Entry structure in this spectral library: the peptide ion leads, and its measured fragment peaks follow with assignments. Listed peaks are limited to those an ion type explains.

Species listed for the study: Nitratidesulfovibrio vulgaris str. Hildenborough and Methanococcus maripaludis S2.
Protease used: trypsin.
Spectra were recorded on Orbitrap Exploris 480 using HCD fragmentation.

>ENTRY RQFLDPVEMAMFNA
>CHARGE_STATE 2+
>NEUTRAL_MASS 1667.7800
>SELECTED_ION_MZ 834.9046
102.0554, 7 = imm E / 104.0531, 51 = imm M / 120.0811, 53 = imm F / 169.1339, 7 = int PV-CO / 187.0721, 16 = y2-NH3 / 197.1297, 7 = int PV / 203.0853, 8 = int MA / 204.0984, 27 = y2 / 251.1239, 7 = int MF-CO / 262.1194, 21 = int FN /
279.1186, 7 = int MF / 326.1716, 9 = int LDP / 334.1392, 13 = y3-NH3 / 351.1658, 14 = y3 / 428.7383, 13 = b7^2 / 493.2599, 59 = b8^2 / 545.3231, 8 = b4 / 558.7806, 39 = b9^2 / 594.2986, 53 = b10^2 / 660.3476, 81 = b5 /
828.4799, 7 = a7 / 856.4705, 29 = b7 / 985.5131, 100 = b8 / 1116.5524, 28 = b9 / 1159.5994, 18 = a10 / 1187.5905, 67 = b10 / 1290.6355, 18 = a11 / 1318.6333, 55 = b11 / 1437.7010, 10 = a12 / 1465.6912, 14 = b12
Certainty: 99%

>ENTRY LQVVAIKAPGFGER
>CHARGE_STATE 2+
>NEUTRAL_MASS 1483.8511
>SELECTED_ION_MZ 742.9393
120.0814, 11 = imm F / 175.1196, 19 = y1 / 225.1248, 9 = b2-NH3 / 228.1347, 6 = int QV / 242.1511, 93 = b2 / 270.1822, 10 = int VVA / 341.2198, 64 = b3 / 383.2672, 7 = int VVAI / 398.2443, 7 = int QVVA / 440.2890, 14 = b4 /
483.3318, 9 = a5 / 511.3262, 28 = b5 / 523.2972, 10 = y10^2 / 572.8306, 26 = y11^2 / 622.3645, 33 = y12^2 / 624.4106, 11 = b6 / 662.3281, 72 = y6 / 677.8809, 7 = y13-NH3^2 / 686.3920, 14 = y13^2 / 733.3663, 86 = y7 /
823.5443, 14 = b8 / 861.4617, 100 = y8 / 974.5469, 62 = y9 / 1045.5842, 96 = y10 / 1144.6522, 61 = y11 / 1243.7213, 39 = y12
Certainty: 99%

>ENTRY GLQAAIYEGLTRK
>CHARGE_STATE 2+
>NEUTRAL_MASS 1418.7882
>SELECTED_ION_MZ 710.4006
101.0711, 30 = imm Q / 129.1024, 15 = y1-H2O / 136.0757, 5 = imm Y / 143.1181, 23 = a2 / 157.1337, 13 = int AI-CO / 171.1130, 15 = b2 / 185.1294, 7 = int AI / 200.1032, 8 = int QA / 242.1521, 5 = int LQ / 271.1418, 5 = int QAA /
299.1721, 40 = b3 / 313.1876, 5 = int LQA / 370.2086, 25 = b4 / 404.2631, 6 = y3 / 413.2516, 9 = a5 / 424.2198, 10 = b5-NH3 / 441.2467, 33 = b5 / 525.8031, 6 = y9^2 / 554.3309, 10 = b6 / 561.3201, 10 = y10^2 /
574.3680, 26 = y5 / 616.3458, 15 = y11-H2O^2 / 616.8379, 23 = y11-NH3^2 / 625.3510, 23 = y11^2 / 701.8940, 6 = prec-NH3^2 / 703.4119, 31 = y6 / 866.4756, 100 = y7 / 979.5591, 72 = y8 / 1050.5964, 69 = y9 / 1121.6321, 67 = y10 /
1232.6562, 4 = y11-NH3 / 1249.6901, 11 = y11
Certainty: 99%